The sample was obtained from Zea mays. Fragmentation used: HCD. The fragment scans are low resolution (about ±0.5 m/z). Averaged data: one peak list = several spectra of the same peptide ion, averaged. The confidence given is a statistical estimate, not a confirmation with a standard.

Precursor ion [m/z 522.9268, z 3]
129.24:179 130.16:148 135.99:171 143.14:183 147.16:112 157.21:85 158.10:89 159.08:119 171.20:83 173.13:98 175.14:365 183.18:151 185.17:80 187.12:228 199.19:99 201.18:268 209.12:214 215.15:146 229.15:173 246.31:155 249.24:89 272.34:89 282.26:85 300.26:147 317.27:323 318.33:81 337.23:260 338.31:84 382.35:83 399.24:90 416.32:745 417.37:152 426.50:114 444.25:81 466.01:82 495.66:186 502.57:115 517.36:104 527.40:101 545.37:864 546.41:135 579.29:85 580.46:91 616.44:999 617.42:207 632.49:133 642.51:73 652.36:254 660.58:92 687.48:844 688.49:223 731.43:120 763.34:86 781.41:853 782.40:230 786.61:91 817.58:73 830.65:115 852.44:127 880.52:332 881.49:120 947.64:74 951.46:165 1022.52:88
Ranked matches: {"AHQWEEVAAEVAAR": 0.99}
Modified residues: none | Formula: C68H103N21O22 | Matched intensity: 66% | Residues the ladder does not order: A1-H2, W4-E5
Annotation: y1 = 175.14, y2 = 246.31, y3 = 317.27, y4 = 416.32, y5 = 545.37, y6 = 616.44, y7 = 687.48, y8 = 786.61, b2 = 209.12, b3 = 337.23, b5 = 652.36, b6 = 781.41, b7 = 880.52, b8 = 951.46, b9 = 1022.52, y1-H2O = 157.21, y2-NH3 = 229.15, y3-NH3 = 300.26, y5-H2O = 527.40, b6-H2O = 763.34, W immonium = 159.08, y4 isotope = 417.37, y5 isotope = 546.41, y6 isotope = 617.42, y7 isotope = 688.49, b6 isotope = 782.40, b7 isotope = 881.49